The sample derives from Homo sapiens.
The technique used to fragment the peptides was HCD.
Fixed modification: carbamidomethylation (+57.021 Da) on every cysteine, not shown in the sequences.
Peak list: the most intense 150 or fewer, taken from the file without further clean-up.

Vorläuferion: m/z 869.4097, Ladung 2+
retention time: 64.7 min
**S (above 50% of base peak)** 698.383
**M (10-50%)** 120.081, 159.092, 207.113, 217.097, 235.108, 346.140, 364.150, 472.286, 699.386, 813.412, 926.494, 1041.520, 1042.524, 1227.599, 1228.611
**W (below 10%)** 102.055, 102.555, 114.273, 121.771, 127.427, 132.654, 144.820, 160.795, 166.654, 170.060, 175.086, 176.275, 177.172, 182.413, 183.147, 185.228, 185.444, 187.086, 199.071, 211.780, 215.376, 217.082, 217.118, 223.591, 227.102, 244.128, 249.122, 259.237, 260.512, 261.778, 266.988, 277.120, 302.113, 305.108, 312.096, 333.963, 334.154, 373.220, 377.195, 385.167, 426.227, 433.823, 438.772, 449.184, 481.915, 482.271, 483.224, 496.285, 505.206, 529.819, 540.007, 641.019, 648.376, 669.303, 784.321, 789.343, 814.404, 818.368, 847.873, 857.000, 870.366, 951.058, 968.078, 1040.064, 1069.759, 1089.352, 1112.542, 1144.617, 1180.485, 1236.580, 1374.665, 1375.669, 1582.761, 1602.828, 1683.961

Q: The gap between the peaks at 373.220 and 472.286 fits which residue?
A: The peaks are 99.066 apart, matching valine (V) with residue mass 99.068.

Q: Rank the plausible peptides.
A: FSEFWDLDPEVRPT
Probability correct: 99%

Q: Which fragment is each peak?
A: 102.055 y1-H2O, 120.081 imm. F, 159.092 imm. W, 199.071 SE-H2O internal, 207.113 a2, 217.082 SE internal, 217.097 b2-H2O, 217.118 y2, 227.102 PE internal, 235.108 b2, 249.122 EF-CO internal, 277.120 EF internal, 302.113 WD internal, 334.154 FW internal, 346.140 b3-H2O, 364.150 b3, 373.220 y3, 449.184 FWD internal, 472.286 y4, 482.271 PEVR internal, 698.383 y6, 699.386 y6+i, 813.412 y7, 926.494 y8, 1041.520 y9, 1042.524 y9+i, 1227.599 y10, 1228.611 y10+i, 1374.665 y11, 1375.669 y11+i

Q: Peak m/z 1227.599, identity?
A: At m/z 1227.599 the ion is y10, which denotes the last 10 residues (WDLDPEVRPT), charge 1+.

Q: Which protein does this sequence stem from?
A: Apolipoprotein C-III (APOC3, P02656), residues 81 to 94.

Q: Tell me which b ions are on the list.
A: b2 and b3.

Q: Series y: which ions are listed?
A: y2, y3, y4, y6, y7, y8, y9, y10 and y11.